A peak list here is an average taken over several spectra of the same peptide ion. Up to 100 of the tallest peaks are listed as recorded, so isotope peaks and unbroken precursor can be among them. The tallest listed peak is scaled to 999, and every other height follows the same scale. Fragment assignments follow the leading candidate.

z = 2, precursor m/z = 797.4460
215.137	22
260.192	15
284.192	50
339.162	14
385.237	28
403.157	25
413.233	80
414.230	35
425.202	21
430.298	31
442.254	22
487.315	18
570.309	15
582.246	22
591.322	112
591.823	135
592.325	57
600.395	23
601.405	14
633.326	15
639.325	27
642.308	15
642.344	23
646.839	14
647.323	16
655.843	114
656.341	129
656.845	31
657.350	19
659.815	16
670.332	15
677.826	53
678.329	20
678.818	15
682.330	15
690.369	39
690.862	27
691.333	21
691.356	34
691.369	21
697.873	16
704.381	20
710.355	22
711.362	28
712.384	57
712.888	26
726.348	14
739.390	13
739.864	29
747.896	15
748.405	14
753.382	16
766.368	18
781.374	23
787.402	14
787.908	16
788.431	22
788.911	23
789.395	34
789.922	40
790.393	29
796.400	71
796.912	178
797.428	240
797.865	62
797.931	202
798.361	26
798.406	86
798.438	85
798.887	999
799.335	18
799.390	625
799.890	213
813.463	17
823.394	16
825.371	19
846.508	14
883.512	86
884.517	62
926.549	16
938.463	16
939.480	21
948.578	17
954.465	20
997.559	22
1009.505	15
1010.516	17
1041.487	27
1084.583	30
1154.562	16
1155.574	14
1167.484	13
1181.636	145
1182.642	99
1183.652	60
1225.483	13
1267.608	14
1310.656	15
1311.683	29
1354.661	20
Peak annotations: 284.192 b3, 385.237 a4, 413.233 b4, 414.230 b4 iso1, 430.298 y4, 442.254 y9^2, 487.315 y5, 582.246 internal PSNPAD, 591.322 y12^2, 591.823 y12^2 iso1, 592.325 y12^2 iso2, 600.395 y6, 601.405 y6 iso1, 646.839 y13-H2O^2, 647.323 y13-NH3^2, 655.843 y13^2, 656.341 y13^2 iso1, 656.845 y13^2 iso2, 657.350 y13^2 iso3, 711.362 b7, 712.384 y14^2, 712.888 y14^2 iso1, 739.390 y15-NH3^2, 747.896 y15^2, 748.405 y15^2 iso1, 788.431 precursor-H2O^2, 788.911 precursor-NH3^2, 797.428 precursor^2, 797.931 precursor^2 iso1, 798.438 precursor^2 iso2, 883.512 y9, 884.517 y9 iso1, 997.559 y10, 1084.583 y11, 1181.636 y12, 1182.642 y12 iso1, 1183.652 y12 iso2, 1310.656 y13
Proposed sequence: VAIEPSNPADLGALVK
Probability correct: 99%
Intensity explained: 39%
Bond coverage: 10 of 15
Stretches of unproven order: P8-D10, A13-K16

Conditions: The sample originates from Zea mays. Fragmentation by CID.